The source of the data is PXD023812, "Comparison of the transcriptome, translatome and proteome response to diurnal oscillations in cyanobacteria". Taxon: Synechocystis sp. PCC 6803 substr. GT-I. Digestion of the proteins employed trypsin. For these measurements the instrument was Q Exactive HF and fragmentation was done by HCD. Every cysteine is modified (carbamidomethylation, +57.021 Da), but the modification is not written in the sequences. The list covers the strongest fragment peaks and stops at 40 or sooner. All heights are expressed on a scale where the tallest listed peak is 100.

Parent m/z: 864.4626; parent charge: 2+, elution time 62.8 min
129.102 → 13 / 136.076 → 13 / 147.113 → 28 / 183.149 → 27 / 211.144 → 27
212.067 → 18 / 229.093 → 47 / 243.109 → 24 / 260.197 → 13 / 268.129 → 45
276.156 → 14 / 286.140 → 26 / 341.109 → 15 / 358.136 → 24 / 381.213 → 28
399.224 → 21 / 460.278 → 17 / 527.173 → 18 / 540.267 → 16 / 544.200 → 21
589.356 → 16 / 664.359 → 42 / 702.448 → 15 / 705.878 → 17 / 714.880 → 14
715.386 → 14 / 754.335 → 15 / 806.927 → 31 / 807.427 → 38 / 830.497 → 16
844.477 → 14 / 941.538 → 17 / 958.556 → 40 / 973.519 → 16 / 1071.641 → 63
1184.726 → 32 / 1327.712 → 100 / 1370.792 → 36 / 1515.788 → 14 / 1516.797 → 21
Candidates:
* NNEGEIIQQLTEVLK, probability 99%
Elemental formula: C74H126N20O27
Monoisotopic mass: 1726.9101 Da
Matched intensity: 41%
Bonds covered: 9 of 14
Source protein: Aminopeptidase N (ape2, P74527)
Organism: Synechocystis sp.
Precursor neutral mass: 1726.911 Da
Order not fixed by the main ion series: G4-E5, Q9-L10, T11-V13
Fragment ions: 129.102 -> y1-H2O | 147.113 -> y1 | 212.067 -> b2-NH3 | 229.093 -> b2 | 260.197 -> y2 | 341.109 -> b3-NH3 | 358.136 -> b3 | 527.173 -> b5-NH3 | 544.200 -> b5 | 589.356 -> y5 | 830.497 -> y7 | 941.538 -> y8-NH3 | 958.556 -> y8 | 1071.641 -> y9 | 1184.726 -> y10 | 1370.792 -> y12
Likely interfering peptide: IPSTPGSLEAALEALEK, charge 2, m/z 863.47; its peaks: 211.144 -> b2 | 276.156 -> y2 | 399.224 -> b4 | 460.278 -> y4 | 844.477 -> y8 | 973.519 -> y9 | 1327.712 -> y13 | 1515.788 -> y15